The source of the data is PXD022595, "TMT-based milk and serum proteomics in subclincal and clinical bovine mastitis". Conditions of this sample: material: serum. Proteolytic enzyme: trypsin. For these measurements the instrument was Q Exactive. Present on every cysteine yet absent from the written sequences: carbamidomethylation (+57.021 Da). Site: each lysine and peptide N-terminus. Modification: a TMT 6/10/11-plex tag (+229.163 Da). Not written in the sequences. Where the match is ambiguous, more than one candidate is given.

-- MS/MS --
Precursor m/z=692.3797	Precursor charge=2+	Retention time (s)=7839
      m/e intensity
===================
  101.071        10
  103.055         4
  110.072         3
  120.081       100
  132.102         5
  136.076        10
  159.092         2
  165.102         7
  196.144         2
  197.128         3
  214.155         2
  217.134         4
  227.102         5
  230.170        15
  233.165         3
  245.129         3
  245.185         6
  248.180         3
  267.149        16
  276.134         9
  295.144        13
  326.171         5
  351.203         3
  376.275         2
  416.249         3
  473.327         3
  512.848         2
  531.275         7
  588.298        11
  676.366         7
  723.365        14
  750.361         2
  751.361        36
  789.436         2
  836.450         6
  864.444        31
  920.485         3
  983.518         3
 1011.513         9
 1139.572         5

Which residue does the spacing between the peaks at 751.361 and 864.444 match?
Observed difference: 113.083. Matching residue: leucine or isoleucine (L/I). Residue mass: 113.084.

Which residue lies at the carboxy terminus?
L/I, leucine or isoleucine.

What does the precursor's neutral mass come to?
The neutral mass is 1382.745 Da, from (m/z − 1.00728) × 2.

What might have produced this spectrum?
WDGYLFQLL [0.99]

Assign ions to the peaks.
120.081 is imm F | 751.361 is b4 | 864.444 is b5 | 230.170 is cleaved tag | 723.365 is a4 | 588.298 is b3 | 136.076 is imm Y | 101.071 is imm Q | 1011.513 is b6 | 276.134 is FQ internal | 531.275 is b2 | 836.450 is y7-NH3 | 245.185 is y2 | 1139.572 is b7 | 132.102 is y1 | 983.518 is a6 | 416.249 is b1 | 159.092 is imm W

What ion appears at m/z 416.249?
m/z 416.249: b1, the first residue (W), charge 1+.

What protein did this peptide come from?
Histidine-rich glycoprotein (BTHRG, Q9BGU1), residues 46 to 54 (other genes whose proteins hold it: 1).

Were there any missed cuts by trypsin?
Zero.

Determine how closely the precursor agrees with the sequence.
Against the calculated m/z of 692.3791, the error is +0.8 ppm.